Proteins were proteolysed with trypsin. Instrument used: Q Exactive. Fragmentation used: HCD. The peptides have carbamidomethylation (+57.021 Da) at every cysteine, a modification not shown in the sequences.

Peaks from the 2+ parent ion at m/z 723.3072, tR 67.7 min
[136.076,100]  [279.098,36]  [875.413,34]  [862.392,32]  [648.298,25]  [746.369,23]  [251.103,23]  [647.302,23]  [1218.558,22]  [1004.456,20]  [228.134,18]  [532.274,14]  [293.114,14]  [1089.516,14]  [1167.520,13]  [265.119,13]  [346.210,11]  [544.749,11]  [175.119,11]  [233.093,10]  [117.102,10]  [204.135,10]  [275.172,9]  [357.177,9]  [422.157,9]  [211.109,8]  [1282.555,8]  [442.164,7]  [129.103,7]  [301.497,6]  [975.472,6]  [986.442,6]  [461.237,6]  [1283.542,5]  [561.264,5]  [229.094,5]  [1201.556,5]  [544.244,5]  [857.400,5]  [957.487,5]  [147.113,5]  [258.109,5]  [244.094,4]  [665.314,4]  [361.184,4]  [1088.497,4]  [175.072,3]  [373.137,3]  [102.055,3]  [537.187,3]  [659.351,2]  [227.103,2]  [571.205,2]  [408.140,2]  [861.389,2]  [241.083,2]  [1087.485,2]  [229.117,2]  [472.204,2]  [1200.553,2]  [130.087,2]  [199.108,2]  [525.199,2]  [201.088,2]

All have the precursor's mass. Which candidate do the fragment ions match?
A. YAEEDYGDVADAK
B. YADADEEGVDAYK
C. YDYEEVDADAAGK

The answer is C.

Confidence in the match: 99%
Peak annotations: 102.055 -> immonium E; 129.103 -> y(1)-H2O; 130.087 -> y(1)-NH3; 136.076 -> immonium Y; 147.113 -> y(1); 204.135 -> y(2); 211.109 -> EV-H2O internal; 229.117 -> EV internal; 251.103 -> a(2); 258.109 -> ADA internal; 265.119 -> YE-CO internal; 275.172 -> y(3); 279.098 -> b(2); 293.114 -> YE internal; 346.210 -> y(4); 373.137 -> DADA internal; 408.140 -> DYE internal; 422.157 -> YEE internal; 442.164 -> b(3); 461.237 -> y(5); 532.274 -> y(6); 537.187 -> DYEE internal; 571.205 -> b(4); 647.302 -> y(7); 746.369 -> y(8); 857.400 -> y(9)-H2O; 875.413 -> y(9); 986.442 -> y(10)-H2O; 1004.456 -> y(10); 1167.520 -> y(11); 1282.555 -> y(12)